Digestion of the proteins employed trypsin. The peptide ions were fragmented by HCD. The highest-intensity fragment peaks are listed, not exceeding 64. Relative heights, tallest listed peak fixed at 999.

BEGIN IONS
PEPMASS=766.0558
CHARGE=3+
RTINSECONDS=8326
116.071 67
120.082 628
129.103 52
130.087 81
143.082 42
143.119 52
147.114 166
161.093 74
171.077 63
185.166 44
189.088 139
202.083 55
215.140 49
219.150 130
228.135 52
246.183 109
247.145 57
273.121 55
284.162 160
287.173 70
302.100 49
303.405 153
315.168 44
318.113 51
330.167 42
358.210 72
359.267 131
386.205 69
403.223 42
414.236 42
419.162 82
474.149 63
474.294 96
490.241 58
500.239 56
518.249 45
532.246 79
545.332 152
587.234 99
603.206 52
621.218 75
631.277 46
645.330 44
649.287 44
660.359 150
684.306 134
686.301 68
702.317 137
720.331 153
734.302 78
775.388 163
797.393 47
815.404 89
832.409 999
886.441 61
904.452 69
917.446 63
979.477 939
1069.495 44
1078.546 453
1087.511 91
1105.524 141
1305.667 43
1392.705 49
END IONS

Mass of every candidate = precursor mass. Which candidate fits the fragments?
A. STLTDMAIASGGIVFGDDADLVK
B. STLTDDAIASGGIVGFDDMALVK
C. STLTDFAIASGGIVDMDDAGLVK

Candidate A. Number of matched b and y ions: 20 for A, 6 for B and 7 for C.

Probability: 0.99
Peak assignments: imm(F) = 120.08 | y1-H2O = 129.10 | y1-NH3 = 130.09 | y1 = 147.11 | a2 = 161.09 | b2-H2O = 171.08 | b2 = 189.09 | int(SGG) = 202.08 | int(TL) = 215.14 | int(VF-CO) = 219.15 | int(GGI) = 228.14 | y2 = 246.18 | int(VF) = 247.15 | int(ASGG) = 273.12 | b3-H2O = 284.16 | int(DDA) = 302.10 | int(SGGI) = 315.17 | int(DMA) = 318.11 | int(LTD) = 330.17 | y3 = 359.27 | b4 = 403.22 | int(TDMA) = 419.16 | y4 = 474.29 | y9++ = 490.24 | b5-H2O = 500.24 | b5 = 518.25 | y5 = 545.33 | b6-H2O = 631.28 | b6 = 649.29 | y6 = 660.36 | b7-H2O = 702.32 | b7 = 720.33 | y7 = 775.39 | b8-H2O = 815.40 | y8 = 832.41 | b9-H2O = 886.44 | b9 = 904.45 | y9 = 979.48 | y10 = 1078.55 | b12-H2O = 1087.51 | b12 = 1105.52 | y13 = 1305.67 | y14 = 1392.71